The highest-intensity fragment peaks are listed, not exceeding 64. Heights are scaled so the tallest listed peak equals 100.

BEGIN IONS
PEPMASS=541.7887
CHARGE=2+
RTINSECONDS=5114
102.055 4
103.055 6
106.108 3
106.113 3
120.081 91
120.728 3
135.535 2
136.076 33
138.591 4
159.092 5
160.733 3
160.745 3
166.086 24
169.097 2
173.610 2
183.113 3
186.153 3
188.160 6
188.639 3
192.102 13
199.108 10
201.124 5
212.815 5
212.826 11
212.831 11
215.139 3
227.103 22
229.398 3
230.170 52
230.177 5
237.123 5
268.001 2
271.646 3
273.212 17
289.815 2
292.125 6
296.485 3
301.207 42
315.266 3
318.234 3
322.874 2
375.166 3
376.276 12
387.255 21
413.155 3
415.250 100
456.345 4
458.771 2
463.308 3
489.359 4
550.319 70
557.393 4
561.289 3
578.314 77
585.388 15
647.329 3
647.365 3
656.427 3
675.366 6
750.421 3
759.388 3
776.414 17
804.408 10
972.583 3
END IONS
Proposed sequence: (tmt)-ANYPELF
Posterior probability: 95%
Molecular formula: C49[13C]4H76N9[15N]O14
Monoisotopic mass: 1081.5647 Da
Matched intensity: 75%
Backbone bonds with an ion: 6 of 6
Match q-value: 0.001
Precursor neutral mass: 1081.563 Da
Cleavage: one end was not made by the enzyme
Peaks accounted for:
- y1, 166.086
- b1, 301.207
- b2, 415.250
- b3, 578.314
- b4, 675.366
- b5, 804.408
- b3-NH3, 561.289
- a1, 273.212
- a2, 387.255
- a3, 550.319
- a5, 776.414
- int PE-CO, 199.108
- int PE, 227.103
- int NYP, 375.166
- imm(E), 102.055
- imm(F), 120.081
- imm(Y), 136.076
- whole tag, 230.170

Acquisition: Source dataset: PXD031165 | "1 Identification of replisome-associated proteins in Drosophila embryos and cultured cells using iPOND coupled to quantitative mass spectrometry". Biological source: Drosophila melanogaster. The sample: material: whole embryos; time: 3-5 h after egg laying (post-MZT); extract: iPOND streptavidin pull-down of EdU-labelled nascent chromatin; multiplexed conditions: EdU pulse and thymidine chase replicates. The protease here was trypsin. MS/MS fragmentation: HCD.